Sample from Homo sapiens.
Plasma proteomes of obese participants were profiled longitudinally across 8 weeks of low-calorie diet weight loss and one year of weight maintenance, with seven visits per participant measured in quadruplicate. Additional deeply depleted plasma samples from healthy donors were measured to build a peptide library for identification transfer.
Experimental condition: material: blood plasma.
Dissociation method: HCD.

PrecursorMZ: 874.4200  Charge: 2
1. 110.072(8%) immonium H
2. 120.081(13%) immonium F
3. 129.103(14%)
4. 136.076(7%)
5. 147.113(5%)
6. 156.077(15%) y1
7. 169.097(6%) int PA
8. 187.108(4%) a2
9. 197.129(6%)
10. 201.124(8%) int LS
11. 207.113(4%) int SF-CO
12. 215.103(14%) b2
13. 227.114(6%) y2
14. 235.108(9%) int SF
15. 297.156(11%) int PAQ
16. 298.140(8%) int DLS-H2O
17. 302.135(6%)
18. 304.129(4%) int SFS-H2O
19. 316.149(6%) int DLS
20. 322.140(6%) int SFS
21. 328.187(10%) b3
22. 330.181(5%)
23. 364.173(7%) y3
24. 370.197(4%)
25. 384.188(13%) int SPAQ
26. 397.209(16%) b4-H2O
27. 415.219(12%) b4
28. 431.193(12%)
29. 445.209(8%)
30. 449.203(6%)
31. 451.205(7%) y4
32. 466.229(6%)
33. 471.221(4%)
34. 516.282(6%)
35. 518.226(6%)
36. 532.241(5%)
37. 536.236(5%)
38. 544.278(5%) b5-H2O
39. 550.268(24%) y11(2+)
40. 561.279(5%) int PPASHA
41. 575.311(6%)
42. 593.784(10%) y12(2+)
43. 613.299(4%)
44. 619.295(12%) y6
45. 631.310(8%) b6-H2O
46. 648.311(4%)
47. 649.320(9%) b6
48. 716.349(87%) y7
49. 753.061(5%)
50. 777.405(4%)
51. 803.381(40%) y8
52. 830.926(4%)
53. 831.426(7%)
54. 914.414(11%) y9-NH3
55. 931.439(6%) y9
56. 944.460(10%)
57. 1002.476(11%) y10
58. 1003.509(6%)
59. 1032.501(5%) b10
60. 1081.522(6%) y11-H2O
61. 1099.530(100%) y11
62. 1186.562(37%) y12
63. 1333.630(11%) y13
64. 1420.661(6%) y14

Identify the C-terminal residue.
H, that is, histidine.

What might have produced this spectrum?
VDLSFSPAQSPPASHAH - probable